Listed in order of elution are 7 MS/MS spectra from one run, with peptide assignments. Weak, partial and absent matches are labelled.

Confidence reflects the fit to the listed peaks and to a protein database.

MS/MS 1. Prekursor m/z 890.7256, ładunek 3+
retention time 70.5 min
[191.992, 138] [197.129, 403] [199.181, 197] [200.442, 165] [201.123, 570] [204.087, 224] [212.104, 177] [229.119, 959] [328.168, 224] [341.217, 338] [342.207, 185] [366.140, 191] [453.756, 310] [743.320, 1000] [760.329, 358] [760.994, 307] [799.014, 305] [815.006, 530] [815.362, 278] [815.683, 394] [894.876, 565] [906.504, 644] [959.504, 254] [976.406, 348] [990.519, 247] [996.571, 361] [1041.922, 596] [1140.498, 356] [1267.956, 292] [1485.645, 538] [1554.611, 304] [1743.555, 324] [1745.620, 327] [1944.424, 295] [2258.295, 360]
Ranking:
1. VEYPVMYSTDPEN[-17.0265]GHMFNC[+57.0215]IQR - very low, 15%
2. VEYPVMYSTDPENGHMFN[-17.0265]C[+57.0215]IQR - very low, 15%
3. VEYPVMYSTDPENGHMFNC[+57.0215]IQ[-17.0265]R - very low, 5%
4. anything else - moderate, 65%
The site of the modification is ambiguous.
Ion assignments (best match): 201.12 (a2+), 229.12 (b2+), 328.17 (int. PVM), 743.32 (y12++), 760.33 (y19+++), 894.88 (y15++), 976.41 (y16++), 1041.92 (y17++), 1485.65 (y12+)

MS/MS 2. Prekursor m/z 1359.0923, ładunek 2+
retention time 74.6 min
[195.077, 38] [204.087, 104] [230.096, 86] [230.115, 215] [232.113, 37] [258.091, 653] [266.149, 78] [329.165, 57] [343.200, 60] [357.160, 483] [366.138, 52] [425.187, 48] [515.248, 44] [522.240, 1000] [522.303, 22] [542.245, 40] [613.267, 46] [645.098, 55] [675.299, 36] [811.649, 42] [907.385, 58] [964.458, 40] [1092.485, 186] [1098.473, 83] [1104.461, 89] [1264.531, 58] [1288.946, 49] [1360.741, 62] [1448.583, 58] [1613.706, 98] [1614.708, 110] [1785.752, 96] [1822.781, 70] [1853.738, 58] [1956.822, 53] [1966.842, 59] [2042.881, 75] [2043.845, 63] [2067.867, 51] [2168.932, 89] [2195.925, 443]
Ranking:
1. TQLGDC[+57.0215]SGIGDPTHYGYSTGQPC[+57.0215]VF - high, 90%
Ion assignments: 230.10 (int. PC[+57.0215]-CO), 230.12 (b2+), 258.09 (int. PC[+57.0215]), 343.20 (b3+), 357.16 (int. PC[+57.0215]V), 425.19 (y3+), 515.25 (b5+), 522.24 (y4+), 1098.47 (b21++), 1104.46 (b11+), 1613.71 (y14+), 1614.71 (y14+ 13C), 1785.75 (y16+), 1822.78 (b17+), 2042.88 (y19+), 2067.87 (b20+), 2195.93 (b21+)

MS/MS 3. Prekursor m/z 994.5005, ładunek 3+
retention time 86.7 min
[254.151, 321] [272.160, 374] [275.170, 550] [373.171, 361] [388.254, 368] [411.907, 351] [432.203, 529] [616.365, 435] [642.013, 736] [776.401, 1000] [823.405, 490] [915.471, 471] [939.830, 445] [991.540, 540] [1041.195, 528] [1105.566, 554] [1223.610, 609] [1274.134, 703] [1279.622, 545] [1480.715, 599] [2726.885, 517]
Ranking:
1. IGTYTGPLQ[+0.9840]HGIVYSGGSSDTIC[+57.0215]DLLGAK - moderate, 65%
2. IGTYTGPLQHGIVYSGGSSDTIC[+57.0215]DLLGAK isolated at M+1 - very low, 15%
3. anything else - very low, 20%
A deamidated peptide is hard to tell from a heavier isotope of the unmodified one.
Ion assignments (best match): 254.15 (b3-H2O+), 272.16 (b3+), 275.17 (y3+), 388.25 (y4+), 616.37 (y6+), 776.40 (y7+), 823.41 (b16++), 1105.57 (y10+), 1223.61 (y24++), 1274.13 (y25++), 1279.62 (y12+), 1480.72 (y15+)

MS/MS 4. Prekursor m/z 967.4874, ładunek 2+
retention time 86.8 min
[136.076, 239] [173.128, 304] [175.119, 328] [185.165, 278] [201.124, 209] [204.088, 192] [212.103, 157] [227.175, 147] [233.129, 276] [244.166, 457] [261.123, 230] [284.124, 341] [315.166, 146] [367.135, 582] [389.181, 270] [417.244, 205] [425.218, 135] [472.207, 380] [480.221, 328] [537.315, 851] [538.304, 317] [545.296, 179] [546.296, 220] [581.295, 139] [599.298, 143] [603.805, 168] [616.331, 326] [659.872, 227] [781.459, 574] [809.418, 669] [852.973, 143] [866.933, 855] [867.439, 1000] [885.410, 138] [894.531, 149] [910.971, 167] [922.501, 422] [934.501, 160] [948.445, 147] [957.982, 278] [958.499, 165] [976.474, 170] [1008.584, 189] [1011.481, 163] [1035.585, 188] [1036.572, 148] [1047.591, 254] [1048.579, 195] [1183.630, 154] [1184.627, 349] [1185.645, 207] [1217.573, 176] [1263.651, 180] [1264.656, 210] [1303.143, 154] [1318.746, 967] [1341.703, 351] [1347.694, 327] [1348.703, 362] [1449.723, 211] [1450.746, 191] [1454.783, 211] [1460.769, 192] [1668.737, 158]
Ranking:
1. LSPGEWNN[+0.9840]LIGATYIER - low, 60%
2. LSPGEWN[+0.9840]NLIGATYIER - very low, 35%
The site of the modification is ambiguous.
Ion assignments (best match): 136.08 (immonium Y), 173.13 (a2+), 175.12 (y1+), 201.12 (b2+), 284.12 (int. PGE), 417.24 (y3+), 809.42 (y7+), 867.44 (y15++), 922.50 (y8+), 1035.59 (y9+), 1264.66 (y11+), 1450.75 (y12+)

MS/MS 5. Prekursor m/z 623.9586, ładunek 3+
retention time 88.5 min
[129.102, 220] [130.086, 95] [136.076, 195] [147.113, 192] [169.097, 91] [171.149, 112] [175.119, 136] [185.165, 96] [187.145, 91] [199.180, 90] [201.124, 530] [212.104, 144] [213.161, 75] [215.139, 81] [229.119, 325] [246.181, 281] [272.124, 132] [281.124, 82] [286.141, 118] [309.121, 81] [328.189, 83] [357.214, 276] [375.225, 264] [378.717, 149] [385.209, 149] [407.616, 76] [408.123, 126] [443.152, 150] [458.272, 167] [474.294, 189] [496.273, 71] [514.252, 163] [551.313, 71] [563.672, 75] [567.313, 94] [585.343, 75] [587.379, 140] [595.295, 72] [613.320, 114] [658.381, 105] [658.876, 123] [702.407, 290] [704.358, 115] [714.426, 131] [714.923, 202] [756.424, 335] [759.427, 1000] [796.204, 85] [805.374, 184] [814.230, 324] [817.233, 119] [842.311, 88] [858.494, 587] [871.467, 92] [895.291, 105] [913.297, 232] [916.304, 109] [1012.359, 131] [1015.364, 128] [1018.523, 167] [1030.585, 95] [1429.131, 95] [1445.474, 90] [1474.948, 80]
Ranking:
1. MSINAEDVVVGDLVEVK with an iron(III) ion in place of three protons (+52.911 Da); the site is not settled - high, 90%
Ion assignments: 129.10 (y1-H2O+), 130.09 (y1-NH3+), 147.11 (y1+), 246.18 (y2+), 272.12 (int. VGD), 286.14 (int. GDL), 328.19 (int. DLV), 357.21 (y3-H2O+), 375.23 (y3+), 385.21 (int. VGDL), 474.29 (y4+), 587.38 (y5+), 702.41 (y6+), 759.43 (y7+), 796.20 (b7-H2O+), 814.23 (b7+), 858.49 (y8+), 895.29 (b8-H2O+), 913.30 (b8+), 1012.36 (b9+)

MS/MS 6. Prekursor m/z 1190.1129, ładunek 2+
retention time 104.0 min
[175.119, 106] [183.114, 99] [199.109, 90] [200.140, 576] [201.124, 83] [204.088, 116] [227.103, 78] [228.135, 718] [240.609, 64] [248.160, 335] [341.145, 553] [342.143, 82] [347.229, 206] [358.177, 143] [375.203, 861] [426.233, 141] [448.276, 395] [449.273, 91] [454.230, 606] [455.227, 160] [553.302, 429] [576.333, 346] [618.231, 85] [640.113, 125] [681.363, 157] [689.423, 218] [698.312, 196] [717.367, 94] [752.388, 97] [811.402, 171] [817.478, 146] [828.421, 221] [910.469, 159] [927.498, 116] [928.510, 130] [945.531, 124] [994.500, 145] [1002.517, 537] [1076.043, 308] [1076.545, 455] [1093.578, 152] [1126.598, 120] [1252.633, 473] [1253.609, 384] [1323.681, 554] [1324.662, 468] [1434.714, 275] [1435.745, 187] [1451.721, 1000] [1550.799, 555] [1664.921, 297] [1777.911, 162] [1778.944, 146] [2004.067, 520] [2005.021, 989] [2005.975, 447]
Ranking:
1. NLFPENLVQAC[+57.0215]FQQIQTVTK isolated at M+1 - high, 90%
Ion assignments: 183.11 (int. TV-H2O), 199.11 (int. PE-CO), 200.14 (a2+), 201.12 (int. TV), 227.10 (int. PE), 228.14 (b2+), 248.16 (y2+), 341.15 (int. PEN), 347.23 (y3+), 358.18 (b3-NH3+), 375.20 (b3+), 448.28 (y4+), 454.23 (int. PENL), 455.23 (b4-NH3+), 553.30 (int. PENLV), 576.33 (y5+), 689.42 (y6+), 698.31 (b6-NH3+), 717.37 (y12-H2O++), 811.40 (b7-NH3+), 817.48 (y7+), 828.42 (b7+), 910.47 (b8-NH3+), 927.50 (b8+), 928.51 (y8-NH3+), 945.53 (y8+), 1002.52 (y17++), 1076.04 (y18++), 1076.55 (y18++ 13C), 1126.60 (b10+), 1252.63 (y10+), 1323.68 (y11+), 1434.71 (y12-NH3+), 1451.72 (y12+), 1550.80 (y13+), 1777.91 (y15+)

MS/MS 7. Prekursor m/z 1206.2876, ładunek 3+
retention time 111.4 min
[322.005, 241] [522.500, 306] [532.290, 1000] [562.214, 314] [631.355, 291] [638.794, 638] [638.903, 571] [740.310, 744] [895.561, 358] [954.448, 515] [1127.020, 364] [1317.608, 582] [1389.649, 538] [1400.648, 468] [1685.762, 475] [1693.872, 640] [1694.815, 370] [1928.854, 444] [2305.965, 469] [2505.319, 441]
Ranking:
1. QILLGIQELLNEPNIQDPAQ[+0.9840]AEAYTIYC[+57.0215]QNR - low, 55%
2. anything else - low, 45%
Ion assignments: 740.31 (y5+), 954.45 (y7+), 1127.02 (y19++), 1685.76 (y14+), 1928.85 (y16+)

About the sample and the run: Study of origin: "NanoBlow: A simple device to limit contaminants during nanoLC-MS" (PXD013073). The sample was sourced from Mus musculus. The study tests a simple gas-curtain device (NanoBlow) that keeps contaminant ions out of the mass spectrometer inlet during nanoLC-MS. A mouse brain tryptic digest was injected repeatedly at two peptide loads to follow contaminant build-up and peptide identifications over many injections. Sample details: material: brain tryptic digest; dose: 100 ng peptide injected. Proteolytic enzyme: trypsin. Mass spectrometer Q Exactive, fragmentation HCD.